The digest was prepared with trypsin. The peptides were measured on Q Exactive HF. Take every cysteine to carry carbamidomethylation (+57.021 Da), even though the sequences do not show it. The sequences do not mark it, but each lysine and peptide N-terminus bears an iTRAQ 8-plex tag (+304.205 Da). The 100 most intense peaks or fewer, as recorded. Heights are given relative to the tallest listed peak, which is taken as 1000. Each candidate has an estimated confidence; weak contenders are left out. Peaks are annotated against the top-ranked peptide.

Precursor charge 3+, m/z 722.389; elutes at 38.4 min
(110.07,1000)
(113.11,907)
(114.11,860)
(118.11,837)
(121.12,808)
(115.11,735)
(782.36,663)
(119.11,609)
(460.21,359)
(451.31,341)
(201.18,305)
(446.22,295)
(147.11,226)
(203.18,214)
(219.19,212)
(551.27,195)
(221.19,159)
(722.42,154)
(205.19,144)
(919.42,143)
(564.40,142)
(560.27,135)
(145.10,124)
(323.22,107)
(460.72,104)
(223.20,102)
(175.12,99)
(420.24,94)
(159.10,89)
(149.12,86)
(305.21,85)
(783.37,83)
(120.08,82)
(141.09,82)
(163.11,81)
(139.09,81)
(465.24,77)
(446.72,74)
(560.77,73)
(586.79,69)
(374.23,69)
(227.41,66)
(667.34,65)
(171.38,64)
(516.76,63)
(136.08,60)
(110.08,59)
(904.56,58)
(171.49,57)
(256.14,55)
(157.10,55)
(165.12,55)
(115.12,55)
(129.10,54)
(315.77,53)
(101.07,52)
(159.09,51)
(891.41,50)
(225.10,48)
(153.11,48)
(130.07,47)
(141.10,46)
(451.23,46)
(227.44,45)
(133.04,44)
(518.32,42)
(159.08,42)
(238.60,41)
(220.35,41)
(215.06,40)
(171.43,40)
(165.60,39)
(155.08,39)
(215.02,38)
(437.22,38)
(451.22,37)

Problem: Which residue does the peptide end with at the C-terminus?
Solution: K, that is, lysine.

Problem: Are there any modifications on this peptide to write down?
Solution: Modifications to report: none.

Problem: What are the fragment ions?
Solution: 110.07: imm. H; 113.11: reporter; 114.11: reporter; 115.11: reporter; 115.12: reporter; 118.11: reporter; 119.11: reporter; 121.12: reporter; 133.04: imm. C(cam); 155.08: internal GP; 159.08: internal SA; 159.09: imm. W; 451.22: b5-18^2+; 451.31: y1; 460.21: b5^2+; 460.72: b5^2+ iso1; 465.24: b1; 516.76: b6^2+; 551.27: b7-18^2+; 560.27: b7^2+; 560.77: b7^2+ iso1; 564.40: y2; 586.79: b8-18^2+; 667.34: b3; 782.36: b4; 783.37: b4 iso1; 904.56: y5; 919.42: b5

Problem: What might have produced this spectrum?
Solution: CTTDHISAAGPWLK, 99%